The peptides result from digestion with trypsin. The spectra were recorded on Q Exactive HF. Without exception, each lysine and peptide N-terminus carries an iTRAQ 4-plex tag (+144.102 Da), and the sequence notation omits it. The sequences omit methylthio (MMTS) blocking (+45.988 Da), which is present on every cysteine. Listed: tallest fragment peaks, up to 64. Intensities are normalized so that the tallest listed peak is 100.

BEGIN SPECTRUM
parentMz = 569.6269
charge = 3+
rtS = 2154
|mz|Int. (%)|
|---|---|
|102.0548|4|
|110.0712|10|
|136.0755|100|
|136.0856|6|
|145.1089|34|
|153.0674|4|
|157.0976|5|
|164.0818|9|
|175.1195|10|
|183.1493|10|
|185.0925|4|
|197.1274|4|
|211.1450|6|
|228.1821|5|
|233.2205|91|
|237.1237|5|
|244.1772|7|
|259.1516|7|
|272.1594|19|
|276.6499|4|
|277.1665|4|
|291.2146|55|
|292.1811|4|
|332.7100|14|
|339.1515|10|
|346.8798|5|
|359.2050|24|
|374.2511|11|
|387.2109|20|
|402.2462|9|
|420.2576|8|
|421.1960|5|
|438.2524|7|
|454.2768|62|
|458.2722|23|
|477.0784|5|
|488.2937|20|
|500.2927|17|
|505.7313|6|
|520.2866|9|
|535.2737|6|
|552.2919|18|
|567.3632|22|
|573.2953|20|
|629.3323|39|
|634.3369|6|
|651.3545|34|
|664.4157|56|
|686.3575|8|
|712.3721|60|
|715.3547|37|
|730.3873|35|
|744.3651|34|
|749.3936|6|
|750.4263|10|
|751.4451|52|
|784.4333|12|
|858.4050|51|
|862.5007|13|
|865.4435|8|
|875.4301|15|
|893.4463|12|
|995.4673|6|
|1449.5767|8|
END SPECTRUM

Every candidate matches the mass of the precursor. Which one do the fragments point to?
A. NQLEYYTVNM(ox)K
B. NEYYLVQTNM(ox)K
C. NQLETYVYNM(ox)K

NQLETYVYNM(ox)K, candidate C. Tally of matched b and y ions: 9 for A, 5 for B and 11 for C.

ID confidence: secure
What each peak is:
291.21 y1 +K
438.25 y2 +M(ox)
552.29 y3 +N
276.65 y3++
715.35 y4 +Y
259.15 b1 +N
387.21 b2 +Q
500.29 b3 +L
629.33 b4 +E
730.39 b5 +T
893.45 b6 +Y
374.25 y2-CH4SO
488.29 y3-CH4SO
651.35 y4-CH4SO
750.43 y5-CH4SO
712.37 b5-H2O
875.43 b6-H2O
102.05 immonium E
136.08 immonium Y
145.11 tag ion